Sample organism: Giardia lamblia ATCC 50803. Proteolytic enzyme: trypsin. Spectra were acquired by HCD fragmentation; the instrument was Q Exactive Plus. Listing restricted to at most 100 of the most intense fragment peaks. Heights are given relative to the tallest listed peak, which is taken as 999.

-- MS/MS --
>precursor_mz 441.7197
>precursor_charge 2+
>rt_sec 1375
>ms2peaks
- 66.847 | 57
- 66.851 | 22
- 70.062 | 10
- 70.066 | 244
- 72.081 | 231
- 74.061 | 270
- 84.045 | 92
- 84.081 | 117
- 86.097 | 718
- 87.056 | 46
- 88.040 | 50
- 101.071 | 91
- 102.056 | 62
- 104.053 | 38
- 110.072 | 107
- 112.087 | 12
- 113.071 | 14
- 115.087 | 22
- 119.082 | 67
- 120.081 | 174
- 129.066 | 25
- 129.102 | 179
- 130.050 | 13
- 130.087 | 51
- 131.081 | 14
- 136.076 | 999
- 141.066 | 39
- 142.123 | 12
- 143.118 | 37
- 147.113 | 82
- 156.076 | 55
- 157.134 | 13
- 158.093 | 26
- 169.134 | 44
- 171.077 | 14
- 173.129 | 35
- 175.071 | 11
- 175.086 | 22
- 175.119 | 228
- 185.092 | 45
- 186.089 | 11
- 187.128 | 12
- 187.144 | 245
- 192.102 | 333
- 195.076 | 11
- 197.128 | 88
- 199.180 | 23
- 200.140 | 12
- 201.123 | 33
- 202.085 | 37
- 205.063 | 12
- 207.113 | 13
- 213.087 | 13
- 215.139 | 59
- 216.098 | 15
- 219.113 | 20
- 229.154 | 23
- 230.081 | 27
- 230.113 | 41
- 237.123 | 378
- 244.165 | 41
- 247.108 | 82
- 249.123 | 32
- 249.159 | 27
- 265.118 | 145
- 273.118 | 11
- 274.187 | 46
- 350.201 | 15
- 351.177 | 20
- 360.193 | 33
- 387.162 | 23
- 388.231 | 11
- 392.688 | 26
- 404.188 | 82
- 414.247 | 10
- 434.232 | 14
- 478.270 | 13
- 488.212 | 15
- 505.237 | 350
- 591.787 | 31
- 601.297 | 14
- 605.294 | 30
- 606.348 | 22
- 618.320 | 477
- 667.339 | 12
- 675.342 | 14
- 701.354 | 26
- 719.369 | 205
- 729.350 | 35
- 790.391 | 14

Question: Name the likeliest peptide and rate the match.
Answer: YTITNDR
Probability: 99%
Lower-ranked matches: none in contention

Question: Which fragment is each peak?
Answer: [(74.061, "immonium T"), (86.097, "immonium L/I"), (87.056, "immonium N"), (88.040, "immonium D"), (112.087, "immonium R-NH3"), (136.076, "immonium Y"), (158.093, "y(1)-NH3+"), (175.119, "y(1)+"), (187.144, "int TI-CO"), (197.128, "int TI-H2O"), (215.139, "int TI"), (216.098, "int TN"), (237.123, "a(2)+"), (247.108, "b(2)-H2O+"), (265.118, "b(2)+"), (273.118, "y(2)-NH3+"), (387.162, "y(3)-NH3+"), (404.188, "y(3)+"), (488.212, "y(4)-NH3+"), (505.237, "y(4)+"), (601.297, "y(5)-NH3+"), (618.320, "y(5)+"), (701.354, "y(6)-H2O+"), (719.369, "y(6)+")]

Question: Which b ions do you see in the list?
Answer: b2.

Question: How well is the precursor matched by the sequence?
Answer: The error is +0.6 ppm relative to the theoretical m/z of 441.7194.

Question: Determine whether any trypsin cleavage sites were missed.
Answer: No missed cleavages.